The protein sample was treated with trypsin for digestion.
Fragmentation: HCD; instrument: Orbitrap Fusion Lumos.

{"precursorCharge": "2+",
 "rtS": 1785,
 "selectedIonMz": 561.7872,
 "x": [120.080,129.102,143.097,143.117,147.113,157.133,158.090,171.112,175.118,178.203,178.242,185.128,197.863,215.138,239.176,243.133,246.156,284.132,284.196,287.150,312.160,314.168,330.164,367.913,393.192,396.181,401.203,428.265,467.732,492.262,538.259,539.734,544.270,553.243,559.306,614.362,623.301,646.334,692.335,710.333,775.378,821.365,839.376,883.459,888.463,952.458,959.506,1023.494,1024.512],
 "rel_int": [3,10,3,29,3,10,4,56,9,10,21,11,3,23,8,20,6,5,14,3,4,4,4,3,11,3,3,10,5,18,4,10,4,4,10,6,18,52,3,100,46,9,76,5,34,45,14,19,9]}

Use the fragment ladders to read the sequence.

The neutral mass is 1121.560 Da for the 2+ precursor at m/z 561.7872.

y series, C-terminal residue first, counted from water plus a proton (19.018):
y1 175.118: +156.100 = R
y2 246.156: +71.038 = A
y3 393.192: +147.036 = M(+15.99)
y4 492.262: +99.070 = V
y5 623.301: +131.039 = M
y6 710.333: +87.032 = S
y7 839.376: +129.043 = E
y8 952.458: +113.082 = L/I
y9 1023.494: +71.036 = A
Subtract the last y ion from the whole peptide (MH+): 99.07 = V

With a proton (1.007) as the starting point, the b ladder from the N-terminus reads:
b2 171.112: +170.105 = a gap (could be A + V, or G + L/I, in either order)
b3 284.196: +113.084 = L/I

The spectrum is assigned to VALESMVM(ox)AR, calculated mass 1121.557 Da. The masses do not tell L from I, so that choice is not read from the ladders.

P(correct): 99%
Peak labels: [(710.33, "y6"), (839.38, "y7"), (171.11, "b2"), (646.33, "y6-CH4SO"), (775.38, "y7-CH4SO"), (952.46, "y8"), (888.46, "y8-CH4SO"), (143.12, "a2"), (215.14, "int LE-CO"), (243.13, "int LE"), (1023.49, "y9"), (492.26, "y4"), (623.30, "y5"), (284.20, "b3"), (393.19, "y3"), (185.13, "int AL"), (157.13, "int AL-CO"), (821.37, "y7-H2O"), (175.12, "y1"), (246.16, "y2"), (467.73, "y8-H2O²⁺"), (158.09, "y1-NH3"), (330.16, "int LES"), (314.17, "int ALE"), (401.20, "int ALES")]